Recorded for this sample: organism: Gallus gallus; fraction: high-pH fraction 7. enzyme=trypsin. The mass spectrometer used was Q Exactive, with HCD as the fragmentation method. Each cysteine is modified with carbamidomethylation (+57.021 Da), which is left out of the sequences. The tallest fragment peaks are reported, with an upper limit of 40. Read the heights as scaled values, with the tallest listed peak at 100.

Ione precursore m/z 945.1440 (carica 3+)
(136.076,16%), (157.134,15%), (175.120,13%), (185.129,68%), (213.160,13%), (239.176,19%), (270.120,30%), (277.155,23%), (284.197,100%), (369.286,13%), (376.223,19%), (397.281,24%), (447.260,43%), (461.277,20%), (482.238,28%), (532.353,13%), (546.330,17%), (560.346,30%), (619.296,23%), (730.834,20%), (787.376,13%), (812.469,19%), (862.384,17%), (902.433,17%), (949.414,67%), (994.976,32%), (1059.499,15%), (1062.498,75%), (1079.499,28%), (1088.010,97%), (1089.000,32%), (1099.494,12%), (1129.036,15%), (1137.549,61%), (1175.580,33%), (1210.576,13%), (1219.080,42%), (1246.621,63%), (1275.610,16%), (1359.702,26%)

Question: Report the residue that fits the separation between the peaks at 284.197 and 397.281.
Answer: Gap: 113.084 | Match: leucine or isoleucine (L/I) | Residue mass: 113.084

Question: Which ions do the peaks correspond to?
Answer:
175.120,y1
482.238,y4
619.296,y5
862.384,y7
949.414,y8
1062.498,y9
1175.580,y10
1246.621,y11
1359.702,y12
902.433,y16^2
994.976,y18^2
1059.499,y19^2
1088.010,y20^2
1137.549,y21^2
1219.080,y22^2
1275.610,y23^2
185.129,b2
284.197,b3
397.281,b4
560.346,b5
1079.499,y20-NH3^2
1129.036,y21-NH3^2
157.134,a2
369.286,a4
532.353,a5
213.160,VL internal
277.155,LY internal
376.223,VLY internal
447.260,AVLY internal
136.076,imm Y

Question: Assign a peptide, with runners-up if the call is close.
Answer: IAVLYVGEGQSNNEIAILSNEHGSYR
Confidence: very strong

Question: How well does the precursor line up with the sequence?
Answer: From the calculated m/z, 945.1420, an error of +2.1 ppm follows.

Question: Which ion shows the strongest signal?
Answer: The m/z 284.197 peak is b3, meaning the first 3 residues (IAV), charge 1+.

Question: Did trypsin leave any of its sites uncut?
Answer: There are none.